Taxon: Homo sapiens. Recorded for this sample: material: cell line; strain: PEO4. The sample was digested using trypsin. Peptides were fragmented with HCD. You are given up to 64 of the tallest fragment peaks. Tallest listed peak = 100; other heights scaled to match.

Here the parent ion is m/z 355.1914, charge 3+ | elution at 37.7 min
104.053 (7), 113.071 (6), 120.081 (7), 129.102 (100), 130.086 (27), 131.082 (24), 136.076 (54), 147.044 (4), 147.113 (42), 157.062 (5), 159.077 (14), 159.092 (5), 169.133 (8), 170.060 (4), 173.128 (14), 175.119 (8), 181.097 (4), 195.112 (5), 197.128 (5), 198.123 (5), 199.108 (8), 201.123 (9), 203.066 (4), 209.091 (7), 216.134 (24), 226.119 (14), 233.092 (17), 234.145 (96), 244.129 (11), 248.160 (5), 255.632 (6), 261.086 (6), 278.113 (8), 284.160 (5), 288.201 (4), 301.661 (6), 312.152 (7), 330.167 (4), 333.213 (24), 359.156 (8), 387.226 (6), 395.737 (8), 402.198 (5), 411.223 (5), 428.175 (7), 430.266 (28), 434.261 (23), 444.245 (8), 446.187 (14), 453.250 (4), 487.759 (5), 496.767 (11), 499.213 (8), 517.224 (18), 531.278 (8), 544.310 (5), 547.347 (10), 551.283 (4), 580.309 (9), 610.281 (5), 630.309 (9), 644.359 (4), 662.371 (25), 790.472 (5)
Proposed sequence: ASDKDITVSK
Assignment confidence: 99%
Elemental formula: C44H78N12O18
Precursor error: -3.1 ppm
Matched intensity: 67%
Bond coverage: 9 of 9
Measured neutral mass: 1062.552 Da
Ions assigned: 147.11 [y1], 234.15 [y2], 333.21 [y3], 434.26 [y4], 547.35 [y5], 662.37 [y6], 790.47 [y7], 395.74 [y7^2], 453.25 [y8^2], 496.77 [y9^2], 159.08 [b2], 402.20 [b4], 517.22 [b5], 630.31 [b6], 129.10 [y1-18], 130.09 [y1-17], 216.13 [y2-18], 644.36 [y6-18], 387.23 [y7-17^2], 444.25 [y8-18^2], 487.76 [y9-18^2], 499.21 [b5-18], 131.08 [a2], 173.13 [int. TV-28], 201.12 [int. TV], 203.07 [int. SD], 244.13 [int. DK], 312.15 [int. DIT-18], 330.17 [int. DIT], 359.16 [int. DKD], 446.19 [int. SDKD]